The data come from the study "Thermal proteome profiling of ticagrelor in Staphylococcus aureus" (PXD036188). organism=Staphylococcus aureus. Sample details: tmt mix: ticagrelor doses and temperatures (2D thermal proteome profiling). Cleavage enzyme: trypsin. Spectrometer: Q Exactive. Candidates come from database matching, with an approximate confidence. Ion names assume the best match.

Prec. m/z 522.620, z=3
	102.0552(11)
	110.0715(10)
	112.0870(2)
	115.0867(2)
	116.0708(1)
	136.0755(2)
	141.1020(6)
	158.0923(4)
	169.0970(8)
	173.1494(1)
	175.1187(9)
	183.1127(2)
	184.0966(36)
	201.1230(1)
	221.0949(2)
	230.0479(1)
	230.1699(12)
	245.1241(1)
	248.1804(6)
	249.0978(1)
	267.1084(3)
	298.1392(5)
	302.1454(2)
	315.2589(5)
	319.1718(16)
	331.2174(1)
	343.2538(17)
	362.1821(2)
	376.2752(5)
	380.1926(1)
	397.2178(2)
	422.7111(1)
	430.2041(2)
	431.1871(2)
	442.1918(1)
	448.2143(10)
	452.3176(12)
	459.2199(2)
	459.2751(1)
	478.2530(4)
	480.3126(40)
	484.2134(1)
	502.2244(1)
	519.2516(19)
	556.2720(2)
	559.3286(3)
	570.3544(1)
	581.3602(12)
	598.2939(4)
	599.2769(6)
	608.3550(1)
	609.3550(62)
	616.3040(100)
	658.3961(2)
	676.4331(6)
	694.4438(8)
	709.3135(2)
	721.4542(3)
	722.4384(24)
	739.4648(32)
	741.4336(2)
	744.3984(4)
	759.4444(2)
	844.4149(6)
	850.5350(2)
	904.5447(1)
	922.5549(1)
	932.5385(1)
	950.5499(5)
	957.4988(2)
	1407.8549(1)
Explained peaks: [(616.3040, "y6"), (609.3550, "b3"), (480.3126, "b2"), (722.4384, "b4"), (519.2516, "y5"), (343.2538, "b1"), (319.1718, "y3"), (581.3602, "a3"), (452.3176, "a2"), (230.1699, "whole tag"), (102.0552, "E immonium"), (110.0715, "H immonium"), (448.2143, "y4"), (175.1187, "y1"), (694.4438, "a4"), (169.0970, "int PA"), (141.1020, "int PA-CO"), (599.2769, "y6-NH3"), (844.4149, "y7"), (315.2589, "a1"), (298.1392, "int PAE"), (950.5499, "b5"), (598.2939, "y6-H2O"), (158.0923, "y1-NH3"), (267.1084, "int HE"), (302.1454, "y3-NH3"), (112.0870, "R-NH3 immonium"), (957.4988, "y8"), (362.1821, "int HEL-H2O"), (430.2041, "y4-H2O"), (431.1871, "y4-NH3"), (502.2244, "y5-NH3"), (245.1241, "y2-NH3"), (932.5385, "b5-H2O"), (380.1926, "int HEL"), (442.1918, "int PAEGS"), (249.0978, "int HE-H2O"), (422.7111, "y7²⁺"), (922.5549, "a5")]
Top candidate: [+229.1629]-LHELK[+100.0160]PAEGSR (high)
PTMs: a TMT 6/10/11-plex tag on the N-terminus and succinylation on K5 | Molecular formula: C65[13C]4H113N18[15N]O22 | Bond coverage: 9 of 10 | Protein: Large ribosomal subunit protein uL15 (rplO, P0A0F5) | Residues: 3-13 | Observed mass: 1564.838 Da | Residues whose order the peaks leave open: G9-S10